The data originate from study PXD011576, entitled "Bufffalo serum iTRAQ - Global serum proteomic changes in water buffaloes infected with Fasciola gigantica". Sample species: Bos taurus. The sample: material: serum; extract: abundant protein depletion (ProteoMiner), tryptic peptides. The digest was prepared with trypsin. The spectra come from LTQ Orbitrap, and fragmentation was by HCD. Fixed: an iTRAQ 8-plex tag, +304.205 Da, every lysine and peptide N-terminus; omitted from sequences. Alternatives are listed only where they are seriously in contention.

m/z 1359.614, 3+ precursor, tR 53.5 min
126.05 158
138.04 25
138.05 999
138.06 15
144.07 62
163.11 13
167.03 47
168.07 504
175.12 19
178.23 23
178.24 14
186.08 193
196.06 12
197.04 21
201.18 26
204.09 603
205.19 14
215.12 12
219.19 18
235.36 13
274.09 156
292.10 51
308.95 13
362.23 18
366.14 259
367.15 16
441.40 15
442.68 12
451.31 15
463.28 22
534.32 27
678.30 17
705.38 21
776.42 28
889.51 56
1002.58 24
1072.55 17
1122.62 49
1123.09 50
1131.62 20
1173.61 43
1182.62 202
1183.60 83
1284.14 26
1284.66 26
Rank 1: GTAGNALIEGASQLVGEN[Glycan:HexNAc4Hex5NeuAc1]R via the M+2 peak 0.90
Mods: an N-glycan of composition HexNAc4Hex5NeuAc1 on N18 | Chemical formula: C156[13C]7H272N33[15N]O85 | Theoretical neutral mass: 4073.8212 Da | Intensity explained: 81% | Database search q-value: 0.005 | Precursor neutral mass: 4075.820 Da (M+2 peak)
Assignments: 138.05 (ox HexNAc fragment) | 144.07 (ox HexNAc fragment) | 168.07 (ox HexNAc-2H2O) | 175.12 (y1) | 186.08 (ox HexNAc-H2O) | 204.09 (ox HexNAc) | 274.09 (ox NeuAc-H2O) | 292.10 (ox NeuAc) | 362.23 (b1) | 366.14 (ox HexHexNAc) | 463.28 (b2) | 534.32 (b3) | 705.38 (b5) | 776.42 (b6) | 889.51 (b7) | 1002.58 (b8) | 1131.62 (b9) | 1182.62 (Y1(2+)) | 1284.14 (Y2(2+))